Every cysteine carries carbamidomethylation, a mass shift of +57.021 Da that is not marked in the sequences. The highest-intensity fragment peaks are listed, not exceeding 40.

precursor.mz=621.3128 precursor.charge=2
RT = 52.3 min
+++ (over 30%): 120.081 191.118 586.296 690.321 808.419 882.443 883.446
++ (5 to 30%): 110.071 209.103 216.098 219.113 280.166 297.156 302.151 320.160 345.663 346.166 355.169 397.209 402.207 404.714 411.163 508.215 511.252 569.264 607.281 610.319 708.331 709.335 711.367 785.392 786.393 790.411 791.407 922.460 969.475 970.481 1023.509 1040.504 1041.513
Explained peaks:
- y3 +SYK, 397.209
- y4 +N, 511.252
- y5 +V, 610.319
- y6 +T, 711.367
- y7 +P, 808.419
- y7(2+), 404.714
- y8 +N, 922.460
- y9 +T, 1023.509
- b2 +AF, 219.113
- b3 +T, 320.160
- y7-H2O, 790.411
- b3-H2O, 302.151
- a2, 191.118
- int. TN, 216.098
- Imm-F, 120.081
- y7-H2O iso1, 791.407
Likeliest peptide: AFTNPTVNSYK, probability 99%
Modifications: none
Calculated mass: 1240.6088 Da
Protein's organism: Mycobacterium tuberculosis
Residues whose order the peaks leave open: A1-F2, S9-K11

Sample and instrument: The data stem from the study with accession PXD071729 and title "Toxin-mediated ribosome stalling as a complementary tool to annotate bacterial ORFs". The sample derives from Mycobacterium tuberculosis H37Rv. Cultures induced with anhydrotetracycline 36 h, labelled with azidohomoalanine 12 h; newly synthesized proteins captured on alkyne click-chemistry resin, on-column trypsin digestion; label-free LC-MS/MS on Orbitrap Eclipse. The sample was digested using trypsin. Measurements were performed with Orbitrap Eclipse as the instrument.